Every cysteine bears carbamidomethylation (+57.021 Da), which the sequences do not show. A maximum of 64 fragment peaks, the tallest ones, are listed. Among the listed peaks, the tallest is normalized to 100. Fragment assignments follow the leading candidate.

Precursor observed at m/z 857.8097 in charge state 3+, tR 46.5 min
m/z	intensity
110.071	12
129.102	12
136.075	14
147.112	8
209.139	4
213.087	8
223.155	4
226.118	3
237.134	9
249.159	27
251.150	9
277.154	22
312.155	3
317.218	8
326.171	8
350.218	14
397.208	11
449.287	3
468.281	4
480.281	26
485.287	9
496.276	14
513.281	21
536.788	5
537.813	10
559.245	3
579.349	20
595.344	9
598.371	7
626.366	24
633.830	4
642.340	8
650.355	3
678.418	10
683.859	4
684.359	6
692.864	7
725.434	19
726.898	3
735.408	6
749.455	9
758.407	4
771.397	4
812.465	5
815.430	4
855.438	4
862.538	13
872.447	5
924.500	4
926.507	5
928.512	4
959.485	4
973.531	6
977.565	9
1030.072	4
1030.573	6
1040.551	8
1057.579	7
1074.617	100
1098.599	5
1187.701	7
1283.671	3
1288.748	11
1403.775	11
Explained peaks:
m/z 110.071: immonium H
m/z 129.102: y1-H2O
m/z 136.075: immonium Y
m/z 147.112: y1
m/z 209.139: int(VH-CO)
m/z 213.087: int(PD)
m/z 223.155: int(HL-CO)
m/z 237.134: int(VH)
m/z 249.159: a2
m/z 251.150: int(HL)
m/z 277.154: b2
m/z 317.218: y3
m/z 326.171: int(LPD)
m/z 350.218: int(IVH)
m/z 397.208: int(PDLA)
m/z 449.287: int(VHLV)
m/z 480.281: y4
m/z 485.287: a4
m/z 496.276: int(PDLAV)
m/z 513.281: b4
m/z 537.813: y10^2+
m/z 579.349: y5
m/z 595.344: int(PDLAVV)
m/z 598.371: a5
m/z 626.366: b5
m/z 633.830: b11-NH3^2+
m/z 642.340: b11^2+
m/z 678.418: y6
m/z 683.859: b12-H2O^2+
m/z 684.359: b12-H2O^2+ isotope
m/z 692.864: b12^2+
m/z 725.434: b6
m/z 749.455: y7
m/z 812.465: b7
m/z 855.438: b15^2+
m/z 862.538: y8
m/z 926.507: b8
m/z 973.531: y18^2+
m/z 977.565: y9
m/z 1030.072: y19^2+
m/z 1030.573: y19^2+ isotope
m/z 1040.551: b9
m/z 1074.617: y10
m/z 1098.599: y20^2+
m/z 1187.701: y11
m/z 1283.671: b11
m/z 1288.748: y12
m/z 1403.775: y13
Peptide matches:
1. YIVHLVSNNKN(+0.98)TLPDLAVVYGLK (98%)
Modified residues: deamidation on N11
Monoisotopic mass: 2570.4108 Da
Error: -1.4 ppm
Backbone bonds with an ion: 20 of 22
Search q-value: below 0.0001
Protein: RagB/SusD family nutrient uptake outer membrane protein (CUB97_06185, A0A2M8M9H4)
Taxon: Prevotella intermedia
Measured neutral mass: 2570.407 Da
Stretches of unproven order: Y1-I2, G21-L22

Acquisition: Sample origin: Prevotella intermedia ATCC 25611 = DSM 20706. The sample: strain: ATCC 25611. The digest was prepared with trypsin. Measured on Orbitrap Fusion Lumos.